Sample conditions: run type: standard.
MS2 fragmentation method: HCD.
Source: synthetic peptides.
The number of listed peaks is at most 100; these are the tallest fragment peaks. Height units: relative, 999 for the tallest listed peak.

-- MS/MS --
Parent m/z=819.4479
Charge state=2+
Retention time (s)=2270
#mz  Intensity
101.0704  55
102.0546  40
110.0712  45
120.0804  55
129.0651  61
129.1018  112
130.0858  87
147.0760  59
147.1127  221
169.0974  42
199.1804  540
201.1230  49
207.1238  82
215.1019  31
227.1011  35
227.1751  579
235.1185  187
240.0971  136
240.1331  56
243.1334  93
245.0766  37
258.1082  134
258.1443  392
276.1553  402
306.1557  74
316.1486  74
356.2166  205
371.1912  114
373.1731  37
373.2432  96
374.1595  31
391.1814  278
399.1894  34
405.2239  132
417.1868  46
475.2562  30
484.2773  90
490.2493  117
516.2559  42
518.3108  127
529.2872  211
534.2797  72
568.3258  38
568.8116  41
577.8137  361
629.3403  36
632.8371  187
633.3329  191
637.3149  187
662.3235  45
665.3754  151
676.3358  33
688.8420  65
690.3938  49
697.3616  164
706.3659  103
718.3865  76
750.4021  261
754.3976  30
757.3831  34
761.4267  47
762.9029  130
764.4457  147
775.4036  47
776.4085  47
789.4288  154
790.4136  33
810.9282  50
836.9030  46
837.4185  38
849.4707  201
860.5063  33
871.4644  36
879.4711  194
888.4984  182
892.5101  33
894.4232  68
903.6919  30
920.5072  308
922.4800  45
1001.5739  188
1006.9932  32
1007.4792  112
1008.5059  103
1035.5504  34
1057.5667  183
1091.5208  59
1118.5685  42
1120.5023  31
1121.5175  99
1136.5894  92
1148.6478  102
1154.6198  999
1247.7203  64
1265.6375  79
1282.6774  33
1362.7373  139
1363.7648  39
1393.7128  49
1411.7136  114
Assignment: ILEQPHAVLFVDEK - 0.99
Elemental formula: C76H120N18O22
Theoretical neutral mass: 1636.8825 Da
Bond coverage: 13 of 13
Stretches of unproven order: none
Interpreted peaks:
mz,ion
101.0704,imm. Q
102.0546,imm. E
110.0712,imm. H
120.0804,imm. F
129.1018,y1-H2O
130.0858,y1-NH3
147.1127,y1
199.1804,a2
207.1238,internal-PH-CO
215.1019,internal-VD
227.1751,b2
235.1185,internal-PH
240.0971,internal-EQ-H2O
243.1334,internal-LE
245.0766,internal-DE
258.1082,internal-EQ
258.1443,y2-H2O
276.1553,y2
306.1557,internal-PHA
356.2166,b3
371.1912,internal-LEQ
373.1731,y3-H2O
374.1595,y3-NH3
391.1814,y3
405.2239,internal-PHAV
475.2562,internal-LFVD
484.2773,b4
490.2493,y4
518.3108,internal-PHAVL
529.2872,y9 2+
568.8116,y10-H2O 2+
577.8137,y10 2+
632.8371,y11-H2O 2+
633.3329,y11-NH3 2+
637.3149,y5
665.3754,internal-PHAVLF
690.3938,a6
697.3616,y12-H2O 2+
706.3659,y12 2+
718.3865,b6
750.4021,y6
754.3976,y13-NH3 2+
761.4267,a7
762.9029,y13 2+
789.4288,b7
810.9282,p-NH3 2+
849.4707,y7
871.4644,b8-NH3
888.4984,b8
920.5072,y8
1001.5739,b9
1057.5667,y9
1148.6478,b10
1154.6198,y10
1247.7203,b11
1282.6774,y11
1362.7373,b12
1393.7128,y12-H2O
1411.7136,y12